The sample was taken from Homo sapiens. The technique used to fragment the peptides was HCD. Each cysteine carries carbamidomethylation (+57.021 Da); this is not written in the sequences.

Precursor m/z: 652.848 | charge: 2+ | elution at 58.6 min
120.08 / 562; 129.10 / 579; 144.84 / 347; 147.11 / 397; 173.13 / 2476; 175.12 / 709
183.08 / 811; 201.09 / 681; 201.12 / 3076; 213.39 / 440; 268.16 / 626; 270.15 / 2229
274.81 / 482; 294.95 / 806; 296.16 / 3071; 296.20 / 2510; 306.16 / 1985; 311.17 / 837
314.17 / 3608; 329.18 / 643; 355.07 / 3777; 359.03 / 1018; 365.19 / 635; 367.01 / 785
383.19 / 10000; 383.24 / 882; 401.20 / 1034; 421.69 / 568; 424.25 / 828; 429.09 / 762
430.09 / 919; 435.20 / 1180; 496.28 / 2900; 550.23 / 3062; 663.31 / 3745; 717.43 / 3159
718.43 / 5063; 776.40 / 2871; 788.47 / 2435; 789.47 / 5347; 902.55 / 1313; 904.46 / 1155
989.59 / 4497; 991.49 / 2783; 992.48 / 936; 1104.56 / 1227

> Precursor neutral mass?
1303.681 Da, where the mass equals 2 times (m/z − 1.00728).

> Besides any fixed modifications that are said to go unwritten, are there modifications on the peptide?
Nope.

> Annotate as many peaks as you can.
y1 +R = 175.12; y2 +M = 306.16; y3 +E = 435.20; y4 +D = 550.23; y5 +L = 663.31; y6 +L = 776.40; y7 +Q = 904.46; y8 +S = 991.49; y9 +L = 1104.56; b2 +LS = 201.12; b3-H2O = 296.20; b4-H2O = 383.24; a2 = 173.13; int. LSQ-H2O = 311.17; int. LSQ = 329.18

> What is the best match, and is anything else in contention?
{"LSLSQLLDEMR": "99%"}

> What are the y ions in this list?
y1, y2, y3, y4, y5, y6, y7, y8 and y9.

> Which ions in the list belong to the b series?
b2.